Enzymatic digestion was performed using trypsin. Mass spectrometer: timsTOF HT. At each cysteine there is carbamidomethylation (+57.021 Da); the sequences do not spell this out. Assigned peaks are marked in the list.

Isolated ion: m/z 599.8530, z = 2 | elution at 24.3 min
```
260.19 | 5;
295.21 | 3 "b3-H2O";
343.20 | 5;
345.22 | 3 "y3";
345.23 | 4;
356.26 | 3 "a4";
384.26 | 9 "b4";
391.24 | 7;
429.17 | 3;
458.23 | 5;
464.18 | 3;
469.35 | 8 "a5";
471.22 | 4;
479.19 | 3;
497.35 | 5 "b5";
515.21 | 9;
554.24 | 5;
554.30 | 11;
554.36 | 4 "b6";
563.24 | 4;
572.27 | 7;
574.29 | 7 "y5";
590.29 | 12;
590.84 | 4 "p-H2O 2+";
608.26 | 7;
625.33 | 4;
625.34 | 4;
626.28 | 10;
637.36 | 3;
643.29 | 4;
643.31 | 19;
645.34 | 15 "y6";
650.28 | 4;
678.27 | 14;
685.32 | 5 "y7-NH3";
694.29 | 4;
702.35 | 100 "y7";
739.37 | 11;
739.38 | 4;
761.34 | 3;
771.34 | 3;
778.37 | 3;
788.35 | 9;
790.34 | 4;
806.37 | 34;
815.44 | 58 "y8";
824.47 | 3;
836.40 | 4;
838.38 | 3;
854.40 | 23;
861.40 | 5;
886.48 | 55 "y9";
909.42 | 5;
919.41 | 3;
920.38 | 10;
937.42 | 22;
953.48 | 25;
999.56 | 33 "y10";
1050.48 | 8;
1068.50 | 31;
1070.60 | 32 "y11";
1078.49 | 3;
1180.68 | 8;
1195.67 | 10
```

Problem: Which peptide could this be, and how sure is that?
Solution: KALAIGANDAVR
Est. probability: 99%
Also possible: nothing close
Likely interfering peptide: KDVDNAYMIK, 2+, precursor 598.80. Ions: 260.19 -> y2; 343.20 -> b3; 391.24 -> y3; 458.23 -> b4; 554.30 -> y4; 625.34 -> y5; 643.31 -> b6; 739.38 -> y6; 806.37 -> b7; 854.40 -> y7; 953.48 -> y8; 1068.50 -> y9